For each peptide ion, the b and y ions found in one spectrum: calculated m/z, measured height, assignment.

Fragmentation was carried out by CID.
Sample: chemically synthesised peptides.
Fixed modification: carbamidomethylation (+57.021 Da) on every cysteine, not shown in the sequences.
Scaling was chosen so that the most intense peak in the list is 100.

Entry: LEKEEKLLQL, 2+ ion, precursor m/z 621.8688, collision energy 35
243.13  18.0 b_2
260.16  8.0 y_2
371.23  4.0 b_3
373.24  6.0 y_3
435.75  5.0 b_7 2+
486.33  4.0 y_4
492.29  13.0 b_8 2+
500.27  15.0 b_4
500.81  100.0 y_8 2+
556.32  67.0 b_9 2+
565.33  28.0 y_9 2+
614.42  11.0 y_5
629.31  8.0 b_5
743.47  16.0 y_6
757.41  9.0 b_6
870.49  19.0 b_7
872.51  33.0 y_7
983.58  39.0 b_8
1000.60  14.0 y_8
1111.64  1.0 b_9

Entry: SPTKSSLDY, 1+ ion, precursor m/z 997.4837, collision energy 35
414.23  12.0 b_4
501.27  9.0 b_5
588.30  8.0 b_6
701.38  49.0 b_7
712.35  23.0 y_6
813.40  22.0 y_7
816.41  100.0 b_8
910.45  2.0 y_8

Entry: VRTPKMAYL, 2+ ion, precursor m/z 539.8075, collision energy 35
256.18  16.0 b_2
291.69  1.0 b_5 2+
295.17  35.0 y_2
313.17  4.0 y_5 2+
357.22  28.0 b_3
366.20  15.0 y_3
392.73  18.0 b_7 2+
412.22  4.0 y_7 2+
454.28  4.0 b_4
474.26  100.0 b_8 2+
490.27  2.0 y_8 2+
497.24  9.0 y_4
582.37  32.0 b_5
625.34  4.0 y_5
713.41  32.0 b_6
722.39  7.0 y_6
784.45  56.0 b_7
823.44  7.0 y_7
947.51  7.0 b_8

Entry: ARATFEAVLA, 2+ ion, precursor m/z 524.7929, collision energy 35
203.14  9.0 y_2
374.19  1.0 b_7 2+
423.73  27.0 b_8 2+
480.27  100.0 b_9 2+
489.27  6.0 y_9 2+
502.29  15.0 y_5
547.30  1.0 b_5
676.34  2.0 b_6
747.38  3.0 b_7
821.44  2.0 y_8
846.45  42.0 b_8

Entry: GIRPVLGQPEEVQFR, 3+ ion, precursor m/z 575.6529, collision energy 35
322.19  4.0 y_2
327.21  7.0 b_3
347.22  3.0 b_7 2+
411.25  41.0 b_8 2+
450.25  7.0 y_3
452.73  100.0 y_7 2+
459.78  5.0 b_9 2+
516.76  2.0 y_8 2+
523.34  4.0 b_5
524.30  6.0 b_10 2+
545.27  4.0 y_9 2+
549.31  7.0 y_4
588.82  3.0 b_11 2+
601.81  1.0 y_10 2+
636.42  13.0 b_6
638.36  13.0 b_12 2+
651.35  1.0 y_11 2+
678.36  7.0 y_5
693.44  6.0 b_7
699.87  9.0 y_12 2+
702.39  8.0 b_13 2+
775.92  4.0 b_14 2+
777.92  1.0 y_13 2+
807.40  3.0 y_6
821.50  58.0 b_8
904.45  43.0 y_7